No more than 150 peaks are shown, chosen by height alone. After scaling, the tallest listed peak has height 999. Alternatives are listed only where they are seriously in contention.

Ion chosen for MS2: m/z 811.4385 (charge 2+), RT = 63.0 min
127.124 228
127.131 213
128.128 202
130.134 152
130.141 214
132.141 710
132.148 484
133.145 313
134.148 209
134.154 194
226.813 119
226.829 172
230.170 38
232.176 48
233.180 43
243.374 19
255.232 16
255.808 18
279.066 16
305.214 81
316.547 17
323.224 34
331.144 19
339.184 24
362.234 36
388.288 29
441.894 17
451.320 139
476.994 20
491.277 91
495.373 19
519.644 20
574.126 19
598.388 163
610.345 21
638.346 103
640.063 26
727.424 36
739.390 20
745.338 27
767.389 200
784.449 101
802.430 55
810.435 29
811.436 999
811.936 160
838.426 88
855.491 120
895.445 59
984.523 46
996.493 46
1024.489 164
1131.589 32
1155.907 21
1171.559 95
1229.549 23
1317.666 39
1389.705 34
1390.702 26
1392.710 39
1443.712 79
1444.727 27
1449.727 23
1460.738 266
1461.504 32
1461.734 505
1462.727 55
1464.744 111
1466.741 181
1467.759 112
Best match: (+304.21)-GEFEAGEFK(+304.21) (confidence 0.99)
Monoisotopic mass: 1620.8645 Da
Intensity explained: 71%
Bonds covered: 8 of 8
Protein: Methyl-accepting chemotaxis protein (mcpA, Q6MJE7)
Protein positions: 235-243
Observed mass: 1620.862 Da
Stretches of unproven order: none
Peak labels: reporter (127.124); reporter (127.131); reporter (128.128); reporter (130.134); reporter (130.141); reporter (132.141); reporter (132.148); reporter (133.145); reporter (134.148); reporter (134.154); intact tag (305.214); b1 (362.234); y1 (451.320); b2 (491.277); y2 (598.388); a3 (610.345); b3 (638.346); y3 (727.424); a4 (739.390); b4 (767.389); y4 (784.449); precursor-H2O^2 (802.430); a5 (810.435); precursor^2 (811.436); precursor^2 13C (811.936); b5 (838.426); y5 (855.491); b6 (895.445); y6 (984.523); a7 (996.493); b7 (1024.489); y7 (1131.589); b8 (1171.559)

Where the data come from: Sample from Bdellovibrio bacteriovorus HD100. The digest was prepared with trypsin. Data acquired on Orbitrap Fusion Lumos.